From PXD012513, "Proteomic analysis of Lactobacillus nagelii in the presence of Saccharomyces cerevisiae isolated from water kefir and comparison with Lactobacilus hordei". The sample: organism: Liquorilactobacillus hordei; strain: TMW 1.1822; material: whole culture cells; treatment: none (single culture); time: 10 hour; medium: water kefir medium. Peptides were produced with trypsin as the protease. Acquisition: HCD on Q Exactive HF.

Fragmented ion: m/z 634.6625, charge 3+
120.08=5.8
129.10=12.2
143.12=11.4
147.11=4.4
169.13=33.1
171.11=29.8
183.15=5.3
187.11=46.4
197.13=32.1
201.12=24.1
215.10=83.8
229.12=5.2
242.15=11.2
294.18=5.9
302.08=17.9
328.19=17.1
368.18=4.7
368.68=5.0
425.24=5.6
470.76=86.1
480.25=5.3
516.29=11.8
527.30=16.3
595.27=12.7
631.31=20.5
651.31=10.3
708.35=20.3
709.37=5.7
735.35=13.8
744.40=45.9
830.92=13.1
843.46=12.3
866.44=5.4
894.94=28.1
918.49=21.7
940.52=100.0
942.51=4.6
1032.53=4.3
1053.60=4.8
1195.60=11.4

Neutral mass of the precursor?
The neutral mass is 1900.966 Da, from (m/z − 1.00728) × 3.

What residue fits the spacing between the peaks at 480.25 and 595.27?
Spacing 115.02 -> aspartate (D), residue mass 115.03.

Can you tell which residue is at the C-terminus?
It is lysine (K).

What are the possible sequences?
1) LGASLQHYNPLIDDAFK, 0.99

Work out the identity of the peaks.
120.08 -> immonium F; 129.10 -> y1-H2O; 143.12 -> a2; 147.11 -> y1; 171.11 -> b2; 242.15 -> b3; 294.18 -> y2; 480.25 -> y4; 595.27 -> y5; 708.35 -> y6; 830.92 -> y14++; 866.44 -> y15++; 894.94 -> y16++; 918.49 -> y8; 1032.53 -> y9; 1195.60 -> y10

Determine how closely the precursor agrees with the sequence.
We calculate m/z 634.6634, so the error is -1.4 ppm.

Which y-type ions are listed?
y1, y2, y4, y5, y6, y8, y9, y10, y14, y15 and y16.